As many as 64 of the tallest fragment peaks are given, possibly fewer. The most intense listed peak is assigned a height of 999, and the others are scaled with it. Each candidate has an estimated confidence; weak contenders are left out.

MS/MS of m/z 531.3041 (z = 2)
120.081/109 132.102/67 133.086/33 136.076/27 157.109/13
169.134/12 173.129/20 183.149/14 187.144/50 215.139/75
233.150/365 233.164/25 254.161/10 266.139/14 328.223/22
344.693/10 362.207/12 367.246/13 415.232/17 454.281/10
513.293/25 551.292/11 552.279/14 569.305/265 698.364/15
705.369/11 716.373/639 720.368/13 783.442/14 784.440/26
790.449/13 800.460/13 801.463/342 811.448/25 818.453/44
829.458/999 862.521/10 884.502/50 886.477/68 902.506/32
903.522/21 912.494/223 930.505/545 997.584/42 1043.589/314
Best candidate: RPISDFLTL (0.99)
Molecular formula: C49H80N12O14
Theoretical neutral mass: 1060.5917 Da
Error: +1.8 ppm
Matched intensity: 81%
Bond coverage: 7 of 8
Observed mass: 1060.594 Da
Order taken from the database: R1-P2
Annotation: 120.08 is Imm-F; 132.10 is y1; 215.14 is y2-H2O; 233.15 is y2; 254.16 is b2; 328.22 is y3-H2O; 362.21 is internal-FLT; 367.25 is b3; 415.23 is b7++; 454.28 is b4; 551.29 is b5-H2O; 552.28 is b5-NH3; 569.31 is b5; 698.36 is b6-H2O; 716.37 is b6; 801.46 is a7; 811.45 is b7-H2O; 829.46 is b7; 902.51 is a8; 912.49 is b8-H2O; 930.51 is b8

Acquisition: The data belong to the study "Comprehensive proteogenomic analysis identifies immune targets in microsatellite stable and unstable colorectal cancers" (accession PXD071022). The analysed material came from Homo sapiens. Sample details: material: primary tumor tissue (colon); clinical group: gastrointestinal stromal tumor; extract: HLA class I peptides (W6/32 immunoprecipitation). The peptides were not produced by a protease digestion step. Mass spectrometer used: Orbitrap Ascend.